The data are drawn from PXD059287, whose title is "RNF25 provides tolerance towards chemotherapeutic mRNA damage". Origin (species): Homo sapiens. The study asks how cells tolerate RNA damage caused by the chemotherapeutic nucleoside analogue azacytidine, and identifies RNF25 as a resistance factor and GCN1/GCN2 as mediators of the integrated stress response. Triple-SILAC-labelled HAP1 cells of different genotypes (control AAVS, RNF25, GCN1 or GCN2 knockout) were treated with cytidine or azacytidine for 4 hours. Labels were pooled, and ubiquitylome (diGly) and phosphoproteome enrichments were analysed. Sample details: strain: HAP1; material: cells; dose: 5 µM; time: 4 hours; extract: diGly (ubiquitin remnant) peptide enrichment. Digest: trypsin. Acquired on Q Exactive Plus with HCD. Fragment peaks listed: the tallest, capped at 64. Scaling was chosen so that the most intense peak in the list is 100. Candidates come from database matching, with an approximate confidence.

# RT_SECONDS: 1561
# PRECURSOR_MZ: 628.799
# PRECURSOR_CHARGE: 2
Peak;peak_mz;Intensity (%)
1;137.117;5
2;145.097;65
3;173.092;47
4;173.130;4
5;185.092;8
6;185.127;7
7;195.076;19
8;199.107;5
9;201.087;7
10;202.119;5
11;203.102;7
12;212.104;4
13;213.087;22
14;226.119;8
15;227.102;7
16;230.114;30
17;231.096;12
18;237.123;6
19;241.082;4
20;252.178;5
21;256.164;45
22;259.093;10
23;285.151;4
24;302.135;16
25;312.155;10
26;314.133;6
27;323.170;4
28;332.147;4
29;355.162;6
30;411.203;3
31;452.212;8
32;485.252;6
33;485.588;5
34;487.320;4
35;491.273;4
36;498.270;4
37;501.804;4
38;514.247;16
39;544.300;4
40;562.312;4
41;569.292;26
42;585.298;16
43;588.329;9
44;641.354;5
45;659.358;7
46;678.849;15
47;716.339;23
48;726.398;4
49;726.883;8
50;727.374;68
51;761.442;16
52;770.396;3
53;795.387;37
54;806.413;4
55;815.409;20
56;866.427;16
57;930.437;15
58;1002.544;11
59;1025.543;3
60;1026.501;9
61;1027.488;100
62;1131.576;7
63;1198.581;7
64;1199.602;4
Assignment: TQPDVMSQNAR[Label:13C(6)15N(4)]
Estimated probability: 0.99
PTMs: a heavy SILAC label on R11 | Molecular formula: C43[13C]6H83N13[15N]4O19S | Intensity explained: 36% | Backbone bonds with an ion: 8 of 10 | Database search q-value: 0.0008 | Protein: Serine/threonine-protein kinase SMG1 (SMG1, Q96Q15) | Organism: Homo sapiens | Neutral mass: 1255.583 Da
Fragment matches: 185.13 -> y1, 202.12 -> a2, 212.10 -> b2-H2O, 213.09 -> b2-NH3, 230.11 -> b2, 256.16 -> y2, 312.16 -> internal PDV, 498.27 -> y4, 514.25 -> y9++, 585.30 -> y5, 716.34 -> y6, 815.41 -> y7, 930.44 -> y8, 1027.49 -> y9